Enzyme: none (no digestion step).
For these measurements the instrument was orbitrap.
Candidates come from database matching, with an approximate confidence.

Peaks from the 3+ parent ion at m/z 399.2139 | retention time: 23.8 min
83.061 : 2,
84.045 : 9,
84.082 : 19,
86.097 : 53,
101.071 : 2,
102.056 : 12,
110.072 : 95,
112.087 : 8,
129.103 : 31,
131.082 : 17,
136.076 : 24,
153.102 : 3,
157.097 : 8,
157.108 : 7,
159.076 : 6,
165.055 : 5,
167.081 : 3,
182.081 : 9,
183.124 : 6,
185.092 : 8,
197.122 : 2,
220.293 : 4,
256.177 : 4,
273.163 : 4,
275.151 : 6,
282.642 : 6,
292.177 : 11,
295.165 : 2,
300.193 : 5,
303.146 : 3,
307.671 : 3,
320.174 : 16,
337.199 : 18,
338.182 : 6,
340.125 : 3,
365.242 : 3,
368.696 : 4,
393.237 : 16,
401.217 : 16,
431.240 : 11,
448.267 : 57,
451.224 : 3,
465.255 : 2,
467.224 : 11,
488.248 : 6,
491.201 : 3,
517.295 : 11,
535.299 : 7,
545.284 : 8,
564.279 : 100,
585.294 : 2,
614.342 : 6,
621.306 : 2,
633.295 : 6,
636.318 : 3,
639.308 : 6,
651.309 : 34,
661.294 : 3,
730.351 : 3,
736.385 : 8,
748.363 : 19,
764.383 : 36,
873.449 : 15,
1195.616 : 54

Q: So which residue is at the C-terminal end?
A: Tyrosine (Y)

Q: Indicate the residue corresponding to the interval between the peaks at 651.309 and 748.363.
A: Here the gap is 97.054, a match for proline (P) with its residue mass of 97.053.

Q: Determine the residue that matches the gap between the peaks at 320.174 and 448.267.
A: The difference is 128.093, which corresponds to lysine (K), residue mass 128.095.

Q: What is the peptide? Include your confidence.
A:
1. RYKPSPERY	high

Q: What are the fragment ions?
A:
84.045: immonium E-H2O
84.082: immonium K-NH3
102.056: immonium E
112.087: immonium R-NH3
136.076: immonium Y
182.081: y1
273.163: b4++
282.642: y4++
292.177: a2
303.146: b2-NH3
307.671: b5-H2O++
320.174: b2
338.182: y2
431.240: b3-NH3
448.267: b3
467.224: y3
564.279: y4
614.342: b5-H2O
633.295: y5-H2O
651.309: y5
730.351: y6-H2O
748.363: y6
1195.616: prec

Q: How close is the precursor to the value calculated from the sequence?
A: Calculated m/z 399.2121 implies an error of +4.4 ppm.

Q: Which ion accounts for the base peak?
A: The peak at m/z 564.279 is the ion y4, which here means the last 4 residues (PERY), charge 1+.

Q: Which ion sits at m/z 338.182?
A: m/z 338.182: y2, the last 2 residues (RY), charge 1+.

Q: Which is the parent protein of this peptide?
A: Signal-induced proliferation-associated 1-like protein 3 (SIPA1L3, O60292), residues 1171 to 1179.